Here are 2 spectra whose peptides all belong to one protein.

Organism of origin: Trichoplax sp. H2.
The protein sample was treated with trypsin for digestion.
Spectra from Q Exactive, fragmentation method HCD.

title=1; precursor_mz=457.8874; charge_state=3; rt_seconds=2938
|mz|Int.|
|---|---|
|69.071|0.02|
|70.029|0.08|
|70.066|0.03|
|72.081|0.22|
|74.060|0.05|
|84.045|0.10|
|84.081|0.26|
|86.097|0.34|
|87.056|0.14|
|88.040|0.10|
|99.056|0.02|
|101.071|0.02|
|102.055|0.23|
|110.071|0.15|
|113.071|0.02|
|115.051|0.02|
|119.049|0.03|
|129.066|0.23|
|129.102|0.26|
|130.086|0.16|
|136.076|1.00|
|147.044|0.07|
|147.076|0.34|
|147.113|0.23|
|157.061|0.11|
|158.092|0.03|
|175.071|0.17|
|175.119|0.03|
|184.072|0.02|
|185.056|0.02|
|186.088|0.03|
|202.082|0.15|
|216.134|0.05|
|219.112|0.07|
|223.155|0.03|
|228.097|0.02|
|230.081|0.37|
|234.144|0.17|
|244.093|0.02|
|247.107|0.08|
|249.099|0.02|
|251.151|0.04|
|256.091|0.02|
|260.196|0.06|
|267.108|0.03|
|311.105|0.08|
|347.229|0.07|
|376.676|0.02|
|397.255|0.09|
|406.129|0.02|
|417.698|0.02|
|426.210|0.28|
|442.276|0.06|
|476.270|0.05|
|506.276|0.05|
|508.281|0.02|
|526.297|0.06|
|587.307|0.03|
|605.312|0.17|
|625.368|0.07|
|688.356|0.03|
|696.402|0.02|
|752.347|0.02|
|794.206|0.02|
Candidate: SSSNADNAVEHIK
Match confidence: high, 99%
Alternatives: none
Assigned peaks: Imm-L/I (86.097), a2 (147.076), Imm-K-NH3 (84.081), y1-H2O (129.102), y1 (147.113), Imm-E (102.055), Imm-V (72.081), b2 (175.071), y1-NH3 (130.086), Imm-H (110.071), Imm-N (87.056), b2-H2O (157.061), Imm-D (88.040), Imm-E-H2O (84.045), y3 (397.255), y5 (625.368), y4 (526.297), y2 (260.196), y1++ (74.060), b3-H2O (244.093), y6 (696.402)
Probable second peptide in the scan: YM[Oxidation]EEISK (2+, m/z 458.21): y2 (234.144), b2 (311.105), y3 (347.229), y4 (476.270), y5 (605.312), y6 (752.347)

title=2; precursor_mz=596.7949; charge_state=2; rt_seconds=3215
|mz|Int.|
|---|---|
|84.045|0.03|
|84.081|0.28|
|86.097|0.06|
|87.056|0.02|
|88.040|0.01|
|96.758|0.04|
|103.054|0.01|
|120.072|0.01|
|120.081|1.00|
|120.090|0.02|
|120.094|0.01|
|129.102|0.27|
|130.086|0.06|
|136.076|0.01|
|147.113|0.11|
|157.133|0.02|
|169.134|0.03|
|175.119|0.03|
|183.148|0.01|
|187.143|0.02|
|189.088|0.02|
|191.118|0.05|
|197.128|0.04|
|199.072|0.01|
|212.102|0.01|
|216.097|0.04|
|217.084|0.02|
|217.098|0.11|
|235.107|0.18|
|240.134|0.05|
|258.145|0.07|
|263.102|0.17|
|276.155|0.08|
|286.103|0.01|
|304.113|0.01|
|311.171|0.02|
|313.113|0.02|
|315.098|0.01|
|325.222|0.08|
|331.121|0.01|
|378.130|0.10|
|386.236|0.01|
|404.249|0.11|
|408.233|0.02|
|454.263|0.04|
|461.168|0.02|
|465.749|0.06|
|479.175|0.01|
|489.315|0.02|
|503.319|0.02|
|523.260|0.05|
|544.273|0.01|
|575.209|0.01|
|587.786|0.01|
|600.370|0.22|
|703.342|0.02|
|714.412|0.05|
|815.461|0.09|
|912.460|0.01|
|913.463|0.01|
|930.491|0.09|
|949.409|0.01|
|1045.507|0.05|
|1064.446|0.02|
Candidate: FDDTNPVKEK
Match confidence: high, 99%
Alternatives: none
Assigned peaks: Imm-F (120.081), Imm-K-NH3 (84.081), y1-H2O (129.102), y5 (600.370), a2 (235.107), b2 (263.102), y3 (404.249), y1 (147.113), b3 (378.130), y8 (930.491), y7 (815.461), internal PVK (325.222), y2 (276.155), y2-H2O (258.145), y1-NH3 (130.086), y8++ (465.749), y9 (1045.507), y9++ (523.260), y6 (714.412), internal PVKE (454.263), internal TN (216.097), internal PV (197.128), internal PV-CO (169.134), Imm-E-H2O (84.045), Imm-N (87.056), internal NPV (311.171), y7++ (408.233), y4 (503.319), b4-H2O (461.168), b4 (479.175), prec-H2O++ (587.786), y8-NH3 (913.463), internal NP (212.102), b5-H2O (575.209), y3-H2O (386.236), Imm-D (88.040)

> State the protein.
Glutamyl-tRNA synthetase (TRIADDRAFT_54976, B3RQG2, Trichoplax adhaerens).

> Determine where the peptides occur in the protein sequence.
FDDTNPVKEK (226-235), SSSNADNAVEHIK (1216-1228).

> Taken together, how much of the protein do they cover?
Sequence coverage: 23/1241 residues, 2%.